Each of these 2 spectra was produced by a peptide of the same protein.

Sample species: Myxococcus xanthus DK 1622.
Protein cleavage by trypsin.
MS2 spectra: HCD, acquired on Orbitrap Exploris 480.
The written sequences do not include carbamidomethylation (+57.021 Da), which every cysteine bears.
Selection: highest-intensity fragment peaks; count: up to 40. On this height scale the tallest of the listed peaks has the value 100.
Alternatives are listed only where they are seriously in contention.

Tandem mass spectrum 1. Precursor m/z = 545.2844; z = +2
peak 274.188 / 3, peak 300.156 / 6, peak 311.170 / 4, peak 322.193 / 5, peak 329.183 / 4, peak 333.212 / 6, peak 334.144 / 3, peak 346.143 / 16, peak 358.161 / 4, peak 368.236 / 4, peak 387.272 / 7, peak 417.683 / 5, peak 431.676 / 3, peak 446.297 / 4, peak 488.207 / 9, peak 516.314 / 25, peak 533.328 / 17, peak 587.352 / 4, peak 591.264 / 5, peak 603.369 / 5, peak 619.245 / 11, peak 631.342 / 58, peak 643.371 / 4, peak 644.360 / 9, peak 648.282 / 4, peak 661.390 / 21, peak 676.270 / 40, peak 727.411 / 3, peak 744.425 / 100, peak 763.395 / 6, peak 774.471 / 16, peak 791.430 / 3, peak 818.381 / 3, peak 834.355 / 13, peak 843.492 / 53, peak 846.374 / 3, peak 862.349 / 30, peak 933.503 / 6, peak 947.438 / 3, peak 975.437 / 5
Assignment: DMVLDELVR [0.99]
What each peak is:
peak 274.188 / 3 [y2], peak 300.156 / 6 [?], peak 311.170 / 4 [?], peak 322.193 / 5 [?], peak 329.183 / 4 [?], peak 333.212 / 6 [?], peak 334.144 / 3 [?], peak 346.143 / 16 [b3], peak 358.161 / 4 [int. LDE], peak 368.236 / 4 [?], peak 387.272 / 7 [y3], peak 417.683 / 5 [?], peak 431.676 / 3 [?], peak 446.297 / 4 [?], peak 488.207 / 9 [?], peak 516.314 / 25 [y4], peak 533.328 / 17 [?], peak 587.352 / 4 [?], peak 591.264 / 5 [?], peak 603.369 / 5 [?], peak 619.245 / 11 [?], peak 631.342 / 58 [y5], peak 643.371 / 4 [?], peak 644.360 / 9 [?], peak 648.282 / 4 [?], peak 661.390 / 21 [?], peak 676.270 / 40 [?], peak 727.411 / 3 [?], peak 744.425 / 100 [y6], peak 763.395 / 6 [?], peak 774.471 / 16 [?], peak 791.430 / 3 [?], peak 818.381 / 3 [?], peak 834.355 / 13 [?], peak 843.492 / 53 [y7], peak 846.374 / 3 [?], peak 862.349 / 30 [?], peak 933.503 / 6 [?], peak 947.438 / 3 [?], peak 975.437 / 5 [?]
Apparently also in the isolation window: RDESMGWLQSIVSK [z=3] - 333.212: y3, 446.297: y4, 488.207: b4, 533.328: y5, 661.390: y6, 676.270: b6, 774.471: y7, 862.349: b7, 975.437: b8

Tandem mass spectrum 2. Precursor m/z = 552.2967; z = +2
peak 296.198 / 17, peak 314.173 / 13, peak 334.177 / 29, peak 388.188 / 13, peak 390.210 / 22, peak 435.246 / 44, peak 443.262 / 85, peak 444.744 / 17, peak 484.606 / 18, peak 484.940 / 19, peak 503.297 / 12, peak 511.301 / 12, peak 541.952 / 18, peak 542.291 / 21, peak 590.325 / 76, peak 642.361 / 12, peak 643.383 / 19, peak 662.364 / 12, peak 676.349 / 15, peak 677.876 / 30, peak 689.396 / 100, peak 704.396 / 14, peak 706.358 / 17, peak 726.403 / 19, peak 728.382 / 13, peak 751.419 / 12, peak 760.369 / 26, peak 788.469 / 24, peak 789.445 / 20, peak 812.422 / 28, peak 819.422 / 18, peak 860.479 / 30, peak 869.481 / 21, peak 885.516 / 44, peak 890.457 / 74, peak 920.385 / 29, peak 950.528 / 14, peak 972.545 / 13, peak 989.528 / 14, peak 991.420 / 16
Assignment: MSPVVSLGSAR [0.99]
What each peak is:
peak 296.198 / 17 [int. PVV], peak 314.173 / 13 [?], peak 334.177 / 29 [?], peak 388.188 / 13 [?], peak 390.210 / 22 [y4], peak 435.246 / 44 [?], peak 443.262 / 85 [y9++], peak 444.744 / 17 [?], peak 484.606 / 18 [?], peak 484.940 / 19 [?], peak 503.297 / 12 [y5], peak 511.301 / 12 [?], peak 541.952 / 18 [?], peak 542.291 / 21 [?], peak 590.325 / 76 [y6], peak 642.361 / 12 [?], peak 643.383 / 19 [?], peak 662.364 / 12 [?], peak 676.349 / 15 [?], peak 677.876 / 30 [?], peak 689.396 / 100 [y7], peak 704.396 / 14 [?], peak 706.358 / 17 [?], peak 726.403 / 19 [?], peak 728.382 / 13 [?], peak 751.419 / 12 [?], peak 760.369 / 26 [?], peak 788.469 / 24 [y8], peak 789.445 / 20 [?], peak 812.422 / 28 [?], peak 819.422 / 18 [?], peak 860.479 / 30 [?], peak 869.481 / 21 [?], peak 885.516 / 44 [y9], peak 890.457 / 74 [?], peak 920.385 / 29 [?], peak 950.528 / 14 [?], peak 972.545 / 13 [y10], peak 989.528 / 14 [?], peak 991.420 / 16 [?]

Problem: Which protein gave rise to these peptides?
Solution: Trigger factor (MXAN_6153, Q1CZ89).

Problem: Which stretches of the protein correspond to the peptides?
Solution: MSPVVSLGSAR (54-64), DMVLDELVR (248-256).

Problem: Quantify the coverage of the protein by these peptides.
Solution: The sequence coverage is 20 of 396 residues, equal to 5%.